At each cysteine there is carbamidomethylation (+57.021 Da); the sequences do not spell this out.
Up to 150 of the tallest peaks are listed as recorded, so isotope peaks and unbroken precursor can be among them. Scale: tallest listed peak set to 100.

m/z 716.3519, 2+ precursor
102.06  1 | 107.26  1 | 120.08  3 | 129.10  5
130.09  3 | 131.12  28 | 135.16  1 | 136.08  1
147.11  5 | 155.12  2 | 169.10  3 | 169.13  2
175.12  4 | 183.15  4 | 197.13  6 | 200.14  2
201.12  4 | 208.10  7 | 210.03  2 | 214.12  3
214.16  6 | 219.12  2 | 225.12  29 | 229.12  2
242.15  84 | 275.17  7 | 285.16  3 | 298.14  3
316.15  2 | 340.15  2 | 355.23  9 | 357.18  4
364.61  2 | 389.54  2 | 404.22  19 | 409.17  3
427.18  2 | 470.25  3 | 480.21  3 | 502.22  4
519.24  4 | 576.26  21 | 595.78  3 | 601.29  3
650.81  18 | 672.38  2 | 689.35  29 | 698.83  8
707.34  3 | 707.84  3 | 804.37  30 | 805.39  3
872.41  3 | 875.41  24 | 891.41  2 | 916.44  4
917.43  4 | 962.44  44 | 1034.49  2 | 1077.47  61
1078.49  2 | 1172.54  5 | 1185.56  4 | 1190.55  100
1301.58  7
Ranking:
- LQLN(+0.98)SADLGDEGAK (confidence 99%)
Elemental formula: C59H98N16O25
Calculated monoisotopic mass: 1430.6889 Da
Mass error: +0.2 ppm
Share of listed intensity explained: 81%
Bonds covered: 11 of 13
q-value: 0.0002
Source protein: Protein NLRC3 (KIW84_023345, A0A9D4YDX6)
Protein positions: 263-276
Protein's organism: Pisum sativum
Order not fixed by the main ion series: L1-Q2, G12-A13
Matched peaks: 1190.55 y12; 242.15 b2; 1077.47 y11; 962.44 y10; 804.37 y8; 689.35 y7; 225.12 b2-NH3; 875.41 y9; 576.26 y6; 404.22 y4; 650.81 y13-H2O^2+; 355.23 b3; 275.17 y3; 1301.58 y13-NH3; 214.16 a2; 147.11 y1; 1172.54 y12-H2O; 129.10 y1-H2O; 201.12 y2-NH3; 357.18 internal QLN(+0.98); 502.22 y5-NH3; 519.24 y5; 130.09 y1-NH3; 595.78 y12^2+; 707.34 p-H2O^2+; 298.14 internal LN(+0.98)S-H2O; 316.15 internal LN(+0.98)S; 229.12 internal LN(+0.98); 200.14 y2-H2O; 102.06 Imm-E

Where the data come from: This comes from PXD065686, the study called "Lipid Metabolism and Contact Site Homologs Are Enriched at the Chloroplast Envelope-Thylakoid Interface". Material from Lathyrus oleraceus was analysed. The sample: material: chloroplast membrane fraction; extract: sucrose gradient membrane fraction, in-gel tryptic digest. Digestion: trypsin. MS/MS acquired on Orbitrap Eclipse.